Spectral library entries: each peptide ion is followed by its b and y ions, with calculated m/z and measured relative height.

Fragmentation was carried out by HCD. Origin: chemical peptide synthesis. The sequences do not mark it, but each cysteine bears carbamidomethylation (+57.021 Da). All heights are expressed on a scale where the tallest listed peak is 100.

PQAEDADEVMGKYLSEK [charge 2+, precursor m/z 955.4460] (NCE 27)
1. 226.12; 100% b2
2. 297.16; 33% b3
3. 363.19; 67% y3
4. 426.20; 33% b4
5. 541.23; 67% b5
6. 639.33; 33% y5
7. 727.29; 67% b7
8. 824.45; 33% y7
9. 842.89; 33% y15 2+
10. 1054.56; 33% y9
11. 1369.67; 33% y12

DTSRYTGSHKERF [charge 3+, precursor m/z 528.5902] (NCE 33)
1. 166.09; 5% y1
2. 217.08; 8% b2
3. 290.17; 2% y4 2+
4. 322.19; 10% y2
5. 358.70; 63% y5 2+
6. 402.21; 12% y6 2+
7. 430.72; 8% y7 2+
8. 451.23; 50% y3
9. 460.22; 8% b4
10. 481.25; 10% y8 2+
11. 503.22; 15% b9 2+
12. 562.78; 12% y9 2+
13. 567.27; 33% b10 2+
14. 579.32; 100% y4
15. 623.28; 8% b5
16. 631.79; 5% b11 2+
17. 640.83; 2% y10 2+
18. 684.34; 25% y11 2+
19. 716.38; 15% y5
20. 724.33; 5% b6
21. 734.87; 2% y12 2+
22. 781.35; 18% b7
23. 803.42; 2% y6
24. 860.44; 5% y7
25. 868.38; 45% b8
26. 1005.44; 5% b9

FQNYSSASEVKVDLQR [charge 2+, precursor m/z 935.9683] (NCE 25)
1. 175.12; 18% y1
2. 276.13; 37% b2
3. 303.18; 13% y2
4. 390.18; 27% b3
5. 416.26; 56% y3
6. 531.29; 44% y4
7. 553.24; 18% b4
8. 630.36; 26% y5
9. 640.27; 4% b5
10. 741.38; 14% y13 2+
11. 758.45; 44% y6
12. 798.40; 100% y14 2+
13. 857.52; 32% y7
14. 862.43; 19% y15 2+
15. 986.56; 17% y8
16. 1073.59; 49% y9
17. 1113.48; 5% b10
18. 1144.63; 26% y10
19. 1231.66; 33% y11
20. 1318.70; 55% y12
21. 1340.65; 21% b12
22. 1455.68; 23% b13
23. 1481.76; 8% y13
24. 1595.80; 6% y14

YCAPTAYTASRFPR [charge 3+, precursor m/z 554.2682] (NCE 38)
1. 175.12; 8% y1
2. 272.17; 6% y2
3. 324.10; 18% b2
4. 367.21; 1% y6 2+
5. 395.14; 3% b3
6. 417.73; 2% y7 2+
7. 419.24; 5% y3
8. 499.26; 6% y8 2+
9. 534.78; 11% y9 2+
10. 585.31; 19% y10 2+
11. 633.83; 100% y11 2+
12. 662.37; 2% y5
13. 669.35; 78% y12 2+
14. 733.41; 2% y6
15. 749.37; 25% y13 2+
16. 834.46; 4% y7
17. 997.52; 3% y8
18. 1068.56; 2% y9
19. 1169.61; 2% y10

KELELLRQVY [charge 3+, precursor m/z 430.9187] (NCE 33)
1. 182.08; 100% y1
2. 258.14; 13% b2
3. 371.23; 18% b3
4. 441.77; 42% b7 2+
5. 500.27; 22% b4
6. 505.80; 52% b8 2+
7. 555.34; 6% b9 2+
8. 565.31; 31% y4
9. 613.36; 14% b5
10. 678.39; 27% y5
11. 791.48; 5% y6
12. 1010.60; 11% b8

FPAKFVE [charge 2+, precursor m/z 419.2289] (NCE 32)
1. 148.06; 59% y1
2. 245.13; 10% b2
3. 345.69; 100% y6 2+
4. 394.20; 10% y3
5. 444.26; 61% b4
6. 522.29; 23% y4
7. 591.33; 5% b5
8. 593.33; 52% y5
9. 690.38; 32% y6

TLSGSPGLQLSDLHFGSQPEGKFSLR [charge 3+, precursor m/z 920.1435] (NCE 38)
1. 175.12; 38% y1
2. 215.14; 50% b2
3. 302.17; 7% b3
4. 375.24; 11% y3
5. 522.30; 14% y4
6. 650.40; 6% y5
7. 707.42; 56% y6
8. 745.38; 14% y13 2+
9. 836.46; 11% y7
10. 902.95; 6% y16 2+
11. 933.52; 100% y8
12. 1061.57; 10% y9
13. 1108.58; 8% y20 2+
14. 1148.61; 23% y10
15. 1157.10; 9% y21 2+
16. 1205.63; 82% y11
17. 1272.65; 7% y24 2+
18. 1352.70; 62% y12
19. 1489.75; 28% y13
20. 1602.84; 14% y14
21. 1717.87; 8% y15
22. 1804.90; 8% y16

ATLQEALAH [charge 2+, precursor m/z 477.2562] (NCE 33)
1. 156.08; 100% y1
2. 173.09; 12% b2
3. 227.11; 29% y2
4. 340.20; 7% y3
5. 411.24; 9% y4
6. 540.28; 19% y5
7. 668.34; 9% y6
8. 781.42; 7% y7

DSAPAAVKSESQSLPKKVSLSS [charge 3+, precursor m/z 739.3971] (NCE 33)
1. 106.05; 12% y1
2. 193.08; 52% y2
3. 203.07; 71% b2
4. 274.10; 16% b3
5. 306.17; 3% y3
6. 371.16; 14% b4
7. 393.20; 2% y4
8. 423.26; 43% y8 2+
9. 442.19; 10% b5
10. 479.80; 5% y9 2+
11. 492.27; 3% y5
12. 513.23; 16% b6
13. 587.35; 3% y11 2+
14. 612.30; 10% b7
15. 620.36; 21% y6
16. 629.80; 5% b13 2+
17. 630.86; 9% y12 2+
18. 695.38; 3% y13 2+
19. 738.90; 26% y14 2+
20. 748.46; 7% y7
21. 802.95; 40% y15 2+
22. 845.51; 100% y8
23. 852.48; 29% y16 2+
24. 888.00; 33% y17 2+
25. 912.50; 5% b18 2+
26. 923.52; 22% y18 2+
27. 956.01; 3% b19 2+
28. 956.47; 7% b10
29. 958.59; 5% y9
30. 972.04; 71% y19 2+
31. 1007.56; 3% y20 2+
32. 1012.55; 5% b20 2+
33. 1043.50; 2% b11
34. 1045.63; 9% y10
35. 1258.59; 2% b13
36. 1260.72; 3% y12

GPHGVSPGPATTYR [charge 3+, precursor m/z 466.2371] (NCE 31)
1. 155.08; 7% b2
2. 175.12; 9% y1
3. 270.64; 2% y4 2+
4. 292.14; 7% b3
5. 316.66; 13% b7 2+
6. 338.18; 10% y2
7. 345.17; 15% b8 2+
8. 349.16; 7% b4
9. 354.69; 63% y6 2+
10. 393.70; 13% b9 2+
11. 429.22; 8% b10 2+
12. 431.72; 12% y8 2+
13. 439.23; 24% y3
14. 448.23; 17% b5
15. 475.24; 1% y9 2+
16. 535.26; 48% b6
17. 540.28; 100% y4
18. 611.31; 83% y5
19. 632.32; 3% b7
20. 689.34; 86% b8
21. 708.37; 54% y6
22. 765.39; 37% y7
23. 857.43; 3% b10
24. 862.44; 2% y8

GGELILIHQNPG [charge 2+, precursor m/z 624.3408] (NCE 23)
1. 115.05; 6% b2
2. 173.09; 100% y2
3. 244.09; 29% b3
4. 287.14; 4% y3
5. 357.18; 40% b4
6. 415.19; 3% y4
7. 470.26; 29% b5
8. 502.80; 2% y9 2+
9. 538.30; 8% b10 2+
10. 552.25; 25% y5
11. 583.34; 23% b6
12. 586.82; 3% b11 2+
13. 665.34; 25% y6
14. 696.43; 9% b7
15. 778.42; 53% y7
16. 833.49; 4% b8
17. 891.50; 30% y8
18. 961.55; 7% b9
19. 1004.59; 7% y9
20. 1075.59; 62% b10

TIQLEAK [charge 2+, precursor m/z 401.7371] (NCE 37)
1. 147.11; 59% y1
2. 215.14; 26% b2
3. 218.15; 100% y2
4. 343.20; 6% b3
5. 347.19; 34% y3
6. 460.28; 34% y4
7. 588.34; 30% y5
8. 701.42; 5% y6

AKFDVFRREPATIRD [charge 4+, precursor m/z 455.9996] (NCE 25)
1. 200.14; 3% b2
2. 383.88; 3% b9 3+
3. 453.92; 17% y11 3+
4. 462.23; 3% b4
5. 492.26; 4% y12 3+
6. 541.29; 100% y13 3+
7. 583.98; 14% y14 3+
8. 672.37; 3% y6

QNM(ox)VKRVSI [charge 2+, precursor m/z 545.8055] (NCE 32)
1. 132.10; 14% y1
2. 219.13; 35% y2
3. 243.11; 28% b2
4. 390.14; 15% b3
5. 424.75; 29% y7 2+
6. 474.30; 69% y4
7. 480.26; 67% b8 2+
8. 481.78; 45% y8 2+
9. 602.40; 100% y5
10. 701.47; 52% y6
11. 848.50; 35% y7
12. 962.55; 15% y8